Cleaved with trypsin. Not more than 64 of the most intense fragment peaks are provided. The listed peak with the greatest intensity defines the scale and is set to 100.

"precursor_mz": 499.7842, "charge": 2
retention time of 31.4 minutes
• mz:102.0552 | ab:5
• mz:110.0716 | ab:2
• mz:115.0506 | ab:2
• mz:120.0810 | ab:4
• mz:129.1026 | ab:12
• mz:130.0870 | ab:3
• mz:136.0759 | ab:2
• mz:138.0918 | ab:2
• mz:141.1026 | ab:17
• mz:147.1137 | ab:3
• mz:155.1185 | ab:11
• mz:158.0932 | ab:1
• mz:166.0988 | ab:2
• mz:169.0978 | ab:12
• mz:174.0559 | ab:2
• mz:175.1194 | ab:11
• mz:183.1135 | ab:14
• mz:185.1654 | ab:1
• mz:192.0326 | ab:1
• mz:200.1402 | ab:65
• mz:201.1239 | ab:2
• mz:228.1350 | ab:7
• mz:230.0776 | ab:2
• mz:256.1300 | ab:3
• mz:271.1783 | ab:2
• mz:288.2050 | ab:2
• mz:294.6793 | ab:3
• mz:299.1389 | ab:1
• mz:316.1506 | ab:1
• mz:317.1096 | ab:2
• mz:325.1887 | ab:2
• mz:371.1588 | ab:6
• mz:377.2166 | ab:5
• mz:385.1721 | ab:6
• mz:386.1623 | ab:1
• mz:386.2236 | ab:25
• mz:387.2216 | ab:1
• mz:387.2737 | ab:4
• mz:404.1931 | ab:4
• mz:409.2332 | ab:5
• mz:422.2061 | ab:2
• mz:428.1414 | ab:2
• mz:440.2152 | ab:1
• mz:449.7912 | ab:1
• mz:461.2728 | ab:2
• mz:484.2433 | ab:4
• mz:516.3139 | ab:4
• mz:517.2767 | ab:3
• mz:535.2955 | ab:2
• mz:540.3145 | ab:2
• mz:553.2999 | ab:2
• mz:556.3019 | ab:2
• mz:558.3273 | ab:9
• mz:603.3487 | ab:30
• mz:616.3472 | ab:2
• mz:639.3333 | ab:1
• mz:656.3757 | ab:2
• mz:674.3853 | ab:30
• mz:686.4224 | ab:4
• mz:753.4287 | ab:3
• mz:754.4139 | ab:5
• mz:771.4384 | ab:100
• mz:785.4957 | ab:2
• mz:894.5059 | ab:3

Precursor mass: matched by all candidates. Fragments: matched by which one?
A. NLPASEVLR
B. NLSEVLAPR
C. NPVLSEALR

A - NLPASEVLR.

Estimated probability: 99%
Annotation: 771.4384: y7; 200.1402: a2; 603.3487: y5; 674.3853: y6; 386.2236: y7²⁺; 141.1026: internal-PA-CO; 169.0978: internal-PA; 175.1194: y1; 228.1350: b2; 385.1721: internal-PASE; 102.0552: immonium E; 377.2166: y7-H2O²⁺; 754.4139: y7-NH3; 387.2737: y3; 484.2433: internal-PASEV; 516.3139: y4; 256.1300: internal-PAS; 753.4287: y7-H2O; 656.3757: y6-H2O; 325.1887: b3; 271.1783: y2-NH3; 288.2050: y2; 316.1506: internal-SEV; 158.0932: y1-NH3